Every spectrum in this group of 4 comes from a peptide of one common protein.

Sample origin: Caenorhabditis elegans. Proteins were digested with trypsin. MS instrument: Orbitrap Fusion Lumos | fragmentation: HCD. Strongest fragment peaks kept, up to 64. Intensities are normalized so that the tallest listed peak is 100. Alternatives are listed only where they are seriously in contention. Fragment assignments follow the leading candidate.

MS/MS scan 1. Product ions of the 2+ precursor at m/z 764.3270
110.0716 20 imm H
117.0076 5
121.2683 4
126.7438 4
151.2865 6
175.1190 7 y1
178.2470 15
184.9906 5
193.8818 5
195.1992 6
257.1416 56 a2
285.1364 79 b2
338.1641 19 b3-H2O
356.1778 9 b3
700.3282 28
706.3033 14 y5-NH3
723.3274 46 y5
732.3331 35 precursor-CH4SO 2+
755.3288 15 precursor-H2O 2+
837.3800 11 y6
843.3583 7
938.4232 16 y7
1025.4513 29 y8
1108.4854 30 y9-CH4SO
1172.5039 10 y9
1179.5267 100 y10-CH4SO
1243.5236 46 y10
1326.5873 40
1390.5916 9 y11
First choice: HFAM[Oxidation]STNPC[Carbamidomethyl]YQR - 0.99

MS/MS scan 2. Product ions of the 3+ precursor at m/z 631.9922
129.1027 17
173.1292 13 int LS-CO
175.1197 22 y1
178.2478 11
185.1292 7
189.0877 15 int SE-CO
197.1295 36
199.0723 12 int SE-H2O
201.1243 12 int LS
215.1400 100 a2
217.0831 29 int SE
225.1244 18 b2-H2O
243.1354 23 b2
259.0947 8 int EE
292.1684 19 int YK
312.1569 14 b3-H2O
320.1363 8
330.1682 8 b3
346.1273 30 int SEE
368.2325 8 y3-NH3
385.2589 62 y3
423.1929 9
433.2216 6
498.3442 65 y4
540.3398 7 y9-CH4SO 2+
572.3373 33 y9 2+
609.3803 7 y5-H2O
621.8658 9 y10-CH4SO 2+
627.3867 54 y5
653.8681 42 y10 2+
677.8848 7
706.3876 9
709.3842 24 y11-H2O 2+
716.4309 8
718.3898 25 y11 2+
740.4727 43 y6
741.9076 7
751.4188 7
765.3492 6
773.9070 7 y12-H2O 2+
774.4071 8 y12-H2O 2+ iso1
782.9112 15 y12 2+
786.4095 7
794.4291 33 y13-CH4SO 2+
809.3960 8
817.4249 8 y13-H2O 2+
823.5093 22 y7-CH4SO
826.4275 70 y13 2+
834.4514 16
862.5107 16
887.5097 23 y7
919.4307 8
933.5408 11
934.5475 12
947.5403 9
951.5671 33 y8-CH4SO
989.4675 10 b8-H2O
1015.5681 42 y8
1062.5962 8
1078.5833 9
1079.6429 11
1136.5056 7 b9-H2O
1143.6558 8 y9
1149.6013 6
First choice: ELSEEYKQM[Oxidation]LELPLR - 0.99

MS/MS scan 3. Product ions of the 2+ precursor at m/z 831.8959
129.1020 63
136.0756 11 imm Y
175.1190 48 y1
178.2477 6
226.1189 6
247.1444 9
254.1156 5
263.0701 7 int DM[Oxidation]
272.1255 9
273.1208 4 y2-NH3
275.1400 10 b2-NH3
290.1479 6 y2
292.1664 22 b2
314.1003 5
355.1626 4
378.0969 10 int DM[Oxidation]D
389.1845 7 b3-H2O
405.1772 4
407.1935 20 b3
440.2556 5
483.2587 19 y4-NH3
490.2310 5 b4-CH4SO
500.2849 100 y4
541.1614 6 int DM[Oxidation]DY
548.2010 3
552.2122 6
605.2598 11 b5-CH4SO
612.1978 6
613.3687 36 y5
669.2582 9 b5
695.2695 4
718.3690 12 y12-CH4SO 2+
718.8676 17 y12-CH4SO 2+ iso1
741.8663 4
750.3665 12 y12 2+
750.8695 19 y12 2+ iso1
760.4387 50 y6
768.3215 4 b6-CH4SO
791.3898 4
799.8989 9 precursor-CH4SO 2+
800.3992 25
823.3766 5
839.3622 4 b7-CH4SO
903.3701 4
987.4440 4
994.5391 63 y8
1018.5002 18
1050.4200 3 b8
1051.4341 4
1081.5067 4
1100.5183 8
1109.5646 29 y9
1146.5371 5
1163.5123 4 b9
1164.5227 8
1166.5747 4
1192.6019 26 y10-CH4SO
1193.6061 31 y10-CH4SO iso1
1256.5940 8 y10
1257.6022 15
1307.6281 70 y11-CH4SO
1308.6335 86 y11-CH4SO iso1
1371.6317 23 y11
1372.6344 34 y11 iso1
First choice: YKDM[Oxidation]DYAFLPIDR - 0.99

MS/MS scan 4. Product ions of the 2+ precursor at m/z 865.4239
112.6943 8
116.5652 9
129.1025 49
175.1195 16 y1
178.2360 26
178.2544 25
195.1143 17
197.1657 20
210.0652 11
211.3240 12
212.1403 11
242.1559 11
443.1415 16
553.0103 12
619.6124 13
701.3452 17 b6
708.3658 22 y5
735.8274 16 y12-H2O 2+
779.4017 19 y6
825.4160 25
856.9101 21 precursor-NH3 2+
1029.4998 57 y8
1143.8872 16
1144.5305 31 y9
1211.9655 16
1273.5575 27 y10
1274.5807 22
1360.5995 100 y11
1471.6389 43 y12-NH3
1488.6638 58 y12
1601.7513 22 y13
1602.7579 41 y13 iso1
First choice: KIQSEDYSAYQIER - 0.99

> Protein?
Vitellogenin-2 (vit-2, P05690).